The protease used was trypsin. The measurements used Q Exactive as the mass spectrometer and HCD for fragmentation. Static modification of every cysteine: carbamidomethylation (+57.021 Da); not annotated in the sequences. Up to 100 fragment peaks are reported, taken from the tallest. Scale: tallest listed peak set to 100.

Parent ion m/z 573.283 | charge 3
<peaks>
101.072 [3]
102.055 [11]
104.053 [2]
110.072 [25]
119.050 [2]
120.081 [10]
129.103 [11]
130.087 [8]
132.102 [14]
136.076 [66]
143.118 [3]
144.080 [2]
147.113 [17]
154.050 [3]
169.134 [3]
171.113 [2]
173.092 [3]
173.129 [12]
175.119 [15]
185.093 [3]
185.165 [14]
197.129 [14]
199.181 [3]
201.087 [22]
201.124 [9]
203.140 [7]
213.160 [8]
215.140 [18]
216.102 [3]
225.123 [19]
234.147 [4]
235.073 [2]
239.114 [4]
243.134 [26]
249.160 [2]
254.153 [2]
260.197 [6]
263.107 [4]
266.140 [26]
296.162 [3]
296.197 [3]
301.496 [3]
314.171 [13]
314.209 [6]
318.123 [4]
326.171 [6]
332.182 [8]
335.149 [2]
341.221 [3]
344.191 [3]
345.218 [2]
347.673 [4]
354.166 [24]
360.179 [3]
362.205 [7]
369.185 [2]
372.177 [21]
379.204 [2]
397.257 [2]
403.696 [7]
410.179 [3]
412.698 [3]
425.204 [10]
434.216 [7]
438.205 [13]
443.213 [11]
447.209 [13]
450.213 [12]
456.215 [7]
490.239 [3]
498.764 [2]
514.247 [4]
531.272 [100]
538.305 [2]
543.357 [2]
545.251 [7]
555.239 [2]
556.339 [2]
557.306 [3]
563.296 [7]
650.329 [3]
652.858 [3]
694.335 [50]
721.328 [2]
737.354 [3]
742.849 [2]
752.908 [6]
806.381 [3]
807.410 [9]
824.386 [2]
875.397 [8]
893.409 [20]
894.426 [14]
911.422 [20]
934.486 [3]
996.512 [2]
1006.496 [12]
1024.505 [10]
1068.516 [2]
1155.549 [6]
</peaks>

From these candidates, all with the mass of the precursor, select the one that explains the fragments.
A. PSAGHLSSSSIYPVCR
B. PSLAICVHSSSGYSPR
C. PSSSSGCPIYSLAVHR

A fits best. Number of matched b and y ions: 21 for A, 2 for B and 2 for C.

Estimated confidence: very high, 99%
Interpreted peaks:
531.272,y4
136.076,immonium Y
694.335,y5
266.140,y4++
110.072,immonium H
911.422,b10
893.409,b10-H2O
175.119,y1
197.129,internal-PV
447.209,b10-H2O++
450.213,b5
173.129,internal-LS-CO
1006.496,b11-H2O
1024.505,b11
807.410,y6
201.124,internal-LS
434.216,y3
563.296,b6
456.215,b10++
403.696,b9-H2O++
1155.549,y10
347.673,y5++
318.123,y2-NH3
514.247,y4-NH3
360.179,b8-H2O++
185.093,b2
737.354,b8
650.329,b7
169.134,internal-PV-CO
412.698,b9++
806.381,b9-H2O
335.149,y2
824.386,b9
996.512,a11
1068.516,y9
369.185,b8++